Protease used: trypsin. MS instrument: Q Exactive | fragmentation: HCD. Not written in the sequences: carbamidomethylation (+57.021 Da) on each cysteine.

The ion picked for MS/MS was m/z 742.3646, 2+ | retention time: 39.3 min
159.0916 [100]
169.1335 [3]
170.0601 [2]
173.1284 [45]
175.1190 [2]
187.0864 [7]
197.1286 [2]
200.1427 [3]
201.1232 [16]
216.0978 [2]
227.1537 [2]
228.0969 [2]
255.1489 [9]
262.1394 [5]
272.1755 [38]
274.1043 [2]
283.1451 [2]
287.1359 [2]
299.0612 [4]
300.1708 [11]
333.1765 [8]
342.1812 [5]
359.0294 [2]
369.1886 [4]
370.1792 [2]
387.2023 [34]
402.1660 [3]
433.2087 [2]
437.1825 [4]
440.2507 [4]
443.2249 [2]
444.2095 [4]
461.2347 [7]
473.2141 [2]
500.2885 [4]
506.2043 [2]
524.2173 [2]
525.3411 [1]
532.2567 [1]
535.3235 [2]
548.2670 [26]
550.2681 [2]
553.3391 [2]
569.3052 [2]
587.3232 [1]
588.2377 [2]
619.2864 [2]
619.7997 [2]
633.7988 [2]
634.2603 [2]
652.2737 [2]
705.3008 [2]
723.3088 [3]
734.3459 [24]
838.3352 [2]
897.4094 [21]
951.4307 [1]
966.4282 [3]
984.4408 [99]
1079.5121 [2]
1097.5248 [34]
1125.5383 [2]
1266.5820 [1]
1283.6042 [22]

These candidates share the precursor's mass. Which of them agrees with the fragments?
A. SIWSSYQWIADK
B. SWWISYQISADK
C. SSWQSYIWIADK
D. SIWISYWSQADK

Option D. The counts of b and y ions that match are 6 for A, 3 for B, 2 for C and 13 for D.

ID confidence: 0.99
Peak identities: 159.0916 is imm W; 984.4408 is y8; 173.1284 is a2; 272.1755 is int IW-CO; 1097.5248 is y9; 387.2023 is b3; 548.2670 is y5; 734.3459 is y6; 1283.6042 is y10; 897.4094 is y7; 201.1232 is b2; 300.1708 is int IW; 333.1765 is y3; 461.2347 is y4; 262.1394 is y2; 369.1886 is b3-H2O; 500.2885 is b4; 444.2095 is y4-NH3; 437.1825 is int SYW; 966.4282 is y8-H2O; 216.0978 is int SQ; 443.2249 is y4-H2O; 473.2141 is int WSQA; 1079.5121 is y9-H2O; 633.7988 is y10-NH3^2; 287.1359 is int SQA; 550.2681 is int WISY; 569.3052 is b5-H2O; 524.2173 is int SYWS; 1266.5820 is y10-NH3; 587.3232 is b5